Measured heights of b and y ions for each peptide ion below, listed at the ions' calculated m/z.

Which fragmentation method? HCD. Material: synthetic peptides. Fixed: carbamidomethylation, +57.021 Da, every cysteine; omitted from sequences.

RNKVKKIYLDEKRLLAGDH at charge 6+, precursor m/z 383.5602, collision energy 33
156.077 [1000] (y1)
200.085 [14] (y4++)
249.661 [37] (b4++)
271.104 [88] (y2)
271.151 [65] (b2)
313.708 [26] (b5++)
328.125 [185] (y3)
344.222 [13] (b8+++)
346.861 [24] (y9+++)
377.756 [66] (b6++)
391.219 [34] (y7++)
399.162 [226] (y4)
399.246 [98] (b3)
420.259 [19] (b10+++)
422.898 [11] (y11+++)
434.298 [54] (b7++)
455.267 [42] (y8++)
498.315 [56] (b4)
512.246 [38] (y5)
515.830 [75] (b8++)
519.788 [24] (y9++)
558.005 [14] (b13+++)
572.372 [23] (b9++)
577.302 [42] (y10++)
625.330 [30] (y6)
626.410 [55] (b5)
629.885 [20] (b10++)
633.844 [24] (y11++)

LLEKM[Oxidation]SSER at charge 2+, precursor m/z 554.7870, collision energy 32
175.119 [1000] (y1)
227.175 [276] (b2)
377.182 [168] (y6++)
478.226 [147] (y4)
498.245 [275] (y8++)
625.261 [206] (y5)
753.356 [162] (y6)
882.399 [528] (y7)

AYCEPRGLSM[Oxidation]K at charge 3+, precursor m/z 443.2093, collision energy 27
147.113 [33] (y1)
235.108 [76] (b2)
294.148 [15] (y2)
381.180 [10] (y3)
395.138 [14] (b3)
402.723 [186] (y7++)
467.245 [79] (y8++)
494.264 [4] (y4)
547.260 [1000] (y9++)
551.286 [7] (y5)
628.792 [223] (y10++)
804.440 [51] (y7)
933.482 [10] (y8)

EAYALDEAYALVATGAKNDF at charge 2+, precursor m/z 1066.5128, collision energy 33
166.086 [50] (y1)
201.087 [652] (b2)
281.113 [39] (y2)
364.150 [877] (b3)
435.187 [584] (b4)
523.251 [645] (y4)
548.271 [208] (b5)
594.288 [233] (y5)
651.310 [519] (y6)
663.298 [443] (b6)
752.357 [743] (y7)
792.341 [134] (b7)
823.394 [1000] (y8)
863.378 [198] (b8)
922.463 [483] (y9)
1026.442 [138] (b9)
1035.547 [355] (y10)
1097.479 [128] (b10)
1106.584 [490] (y11)
1269.647 [383] (y12)
1340.684 [212] (y13)
1469.727 [164] (y14)
1584.754 [306] (y15)
1697.838 [115] (y16)
1768.875 [56] (y17)

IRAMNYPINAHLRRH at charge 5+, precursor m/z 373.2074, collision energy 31
156.077 [413] (y1)
270.192 [173] (b2)
291.185 [69] (y4++)
293.660 [20] (b5++)
312.178 [19] (y2)
339.534 [25] (y8+++)
341.230 [168] (b3)
359.715 [54] (y5++)
371.884 [444] (y9+++)
395.233 [135] (y6++)
452.255 [1000] (y7++)
472.270 [218] (b4)
508.797 [808] (y8++)
557.323 [368] (y9++)
586.313 [665] (b5)
638.855 [19] (y10++)

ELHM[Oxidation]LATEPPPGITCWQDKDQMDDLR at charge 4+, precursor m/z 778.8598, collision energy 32
175.119 [337] (y1)
288.203 [1000] (y2)
380.193 [191] (b3)
403.230 [118] (y3)
510.743 [99] (y8++)
527.228 [178] (b4)
640.312 [207] (b5)
649.297 [114] (y5)
659.965 [83] (y16+++)
692.316 [797] (y17+++)
711.349 [259] (b6)
724.666 [371] (y18+++)
725.325 [403] (y11++)
752.379 [83] (b14++)
777.356 [157] (y6)
812.397 [179] (b7)
855.864 [102] (y13++)
892.383 [169] (y7)
912.406 [81] (y14++)
925.434 [90] (b16++)
940.917 [150] (y15++)
941.440 [512] (b8)
989.443 [808] (y16++)
989.464 [808] (b17++)
1020.478 [106] (y8)
1037.970 [552] (y17++)
1046.977 [68] (b18++)
1086.496 [160] (y18++)
1135.505 [170] (y9)
1201.541 [118] (y20++)